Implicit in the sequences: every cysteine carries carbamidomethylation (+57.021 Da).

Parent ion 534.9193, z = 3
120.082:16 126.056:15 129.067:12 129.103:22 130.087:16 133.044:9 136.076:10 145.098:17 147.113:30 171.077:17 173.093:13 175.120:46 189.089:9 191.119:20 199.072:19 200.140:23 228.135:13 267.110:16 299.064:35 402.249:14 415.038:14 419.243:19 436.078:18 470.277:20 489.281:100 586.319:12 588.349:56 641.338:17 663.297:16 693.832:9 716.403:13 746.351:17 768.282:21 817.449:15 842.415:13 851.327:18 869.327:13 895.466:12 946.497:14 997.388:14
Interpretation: ESSSEHETQVSNIR (confident, 99%)
Mass error: +4.9 ppm
Matched intensity: 49%
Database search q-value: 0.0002
Measured neutral mass: 1601.736 Da
Stretches of unproven order: E1-S2, S3-H6, N12-I13
Fragment assignments:
120.082 16 ?
126.056 15 ?
129.067 12 ?
129.103 22 ?
130.087 16 ?
133.044 9 ?
136.076 10 ?
145.098 17 ?
147.113 30 ?
171.077 17 ?
173.093 13 ?
175.120 46 y1
189.089 9 a2
191.119 20 ?
199.072 19 b2-H2O
200.140 23 QV-CO internal
228.135 13 QV internal
267.110 16 EH internal
299.064 35 ?
402.249 14 y3
415.038 14 ?
419.243 19 ?
436.078 18 ?
470.277 20 ?
489.281 100 y4
586.319 12 ?
588.349 56 y5
641.338 17 ?
663.297 16 ?
693.832 9 y12++
716.403 13 y6
746.351 17 ?
768.282 21 b7-H2O
817.449 15 y7
842.415 13 ?
851.327 18 ?
869.327 13 b8-H2O
895.466 12 ?
946.497 14 y8
997.388 14 b9-H2O

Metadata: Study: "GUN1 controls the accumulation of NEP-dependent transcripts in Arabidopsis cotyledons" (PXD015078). Derived from Arabidopsis thaliana. Proteolysis was carried out with trypsin. Measurements were performed with Q Exactive as the instrument.